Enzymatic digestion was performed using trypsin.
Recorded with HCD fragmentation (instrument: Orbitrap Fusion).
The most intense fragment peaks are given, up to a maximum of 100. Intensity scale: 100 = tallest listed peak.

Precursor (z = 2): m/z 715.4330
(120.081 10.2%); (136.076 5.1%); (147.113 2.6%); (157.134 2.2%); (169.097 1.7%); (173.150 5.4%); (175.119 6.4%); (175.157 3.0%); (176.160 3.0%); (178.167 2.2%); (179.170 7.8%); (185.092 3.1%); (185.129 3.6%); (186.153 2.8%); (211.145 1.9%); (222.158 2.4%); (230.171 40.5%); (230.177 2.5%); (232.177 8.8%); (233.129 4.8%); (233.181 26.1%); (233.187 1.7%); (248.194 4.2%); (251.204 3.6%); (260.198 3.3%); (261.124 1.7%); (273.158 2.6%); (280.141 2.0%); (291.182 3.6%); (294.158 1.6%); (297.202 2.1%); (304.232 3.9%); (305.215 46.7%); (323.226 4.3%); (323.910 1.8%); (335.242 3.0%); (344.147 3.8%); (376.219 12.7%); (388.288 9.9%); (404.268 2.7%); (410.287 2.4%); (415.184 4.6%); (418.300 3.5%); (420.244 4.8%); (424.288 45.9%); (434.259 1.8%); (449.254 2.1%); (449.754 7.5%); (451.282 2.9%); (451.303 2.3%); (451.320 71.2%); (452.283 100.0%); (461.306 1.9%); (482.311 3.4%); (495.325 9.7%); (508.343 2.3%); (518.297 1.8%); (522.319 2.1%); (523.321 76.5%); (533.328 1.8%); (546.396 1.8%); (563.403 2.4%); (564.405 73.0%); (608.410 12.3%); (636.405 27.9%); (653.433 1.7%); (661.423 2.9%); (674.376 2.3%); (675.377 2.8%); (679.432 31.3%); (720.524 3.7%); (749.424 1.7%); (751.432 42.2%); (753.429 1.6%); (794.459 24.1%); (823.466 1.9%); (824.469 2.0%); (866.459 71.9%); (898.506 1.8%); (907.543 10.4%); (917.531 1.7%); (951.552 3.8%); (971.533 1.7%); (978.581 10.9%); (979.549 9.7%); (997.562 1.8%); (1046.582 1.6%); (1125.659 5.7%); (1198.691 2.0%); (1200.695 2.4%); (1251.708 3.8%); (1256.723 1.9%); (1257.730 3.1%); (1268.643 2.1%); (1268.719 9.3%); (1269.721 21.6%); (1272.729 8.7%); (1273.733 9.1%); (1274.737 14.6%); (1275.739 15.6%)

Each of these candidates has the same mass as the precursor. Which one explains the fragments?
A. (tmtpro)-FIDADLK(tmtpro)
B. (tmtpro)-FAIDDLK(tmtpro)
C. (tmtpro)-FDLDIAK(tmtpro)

Which one? B, (tmtpro)-FAIDDLK(tmtpro). Matched b and y ions: 8 for A, 12 for B and 4 for C.

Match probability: 0.98
Peak labels:
120.081,imm F
157.134,AI-CO internal
185.129,AI internal
305.215,whole tag
344.147,IDD internal
415.184,AIDD internal
424.288,a1
451.320,y1
452.283,b1
495.325,a2
523.321,b2
546.396,y2-H2O
564.405,y2
608.410,a3
636.405,b3
661.423,y3-H2O
679.432,y3
751.432,b4
794.459,y4
866.459,b5
907.543,y5
951.552,a6
978.581,y6
979.549,b6